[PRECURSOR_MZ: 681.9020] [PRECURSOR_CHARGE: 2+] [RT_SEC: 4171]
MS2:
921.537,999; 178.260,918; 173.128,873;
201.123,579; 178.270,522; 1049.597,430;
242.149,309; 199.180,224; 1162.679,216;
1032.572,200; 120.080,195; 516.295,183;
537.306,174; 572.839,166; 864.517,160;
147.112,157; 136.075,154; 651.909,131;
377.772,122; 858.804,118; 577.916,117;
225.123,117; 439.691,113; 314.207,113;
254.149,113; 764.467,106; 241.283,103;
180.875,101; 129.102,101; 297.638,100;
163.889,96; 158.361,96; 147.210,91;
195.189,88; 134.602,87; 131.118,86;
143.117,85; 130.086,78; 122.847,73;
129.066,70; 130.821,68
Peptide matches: {"SLLQGTILQYVK": "confident"}
Theoretical neutral mass: 1361.7919 Da | Precursor mass error: -1.8 ppm | Intensity explained: 55% | Cleavages seen: 6 of 11 | Observed mass: 1361.789 Da | Order taken from the database: S1-L2, T6-L8, Q9-V11
Marked peaks:
y8: 921.537
a2: 173.128
b2: 201.123
y9: 1049.597
LQ internal: 242.149
y10: 1162.679
y9-NH3: 1032.572
y9-H2O²⁺: 516.295
y4: 537.306
y10-H2O²⁺: 572.839
y7: 864.517
y1: 147.112
immonium Y: 136.075
b3: 314.207
y1-H2O: 129.102
y1-NH3: 130.086

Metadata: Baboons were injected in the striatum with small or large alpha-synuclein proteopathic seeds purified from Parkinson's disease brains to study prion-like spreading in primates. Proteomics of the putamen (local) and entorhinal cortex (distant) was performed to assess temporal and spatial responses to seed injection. Recorded for this sample: organism: Papio (baboon). The digest was prepared with trypsin. Fragment spectra were generated by HCD and measured on Orbitrap Fusion Lumos.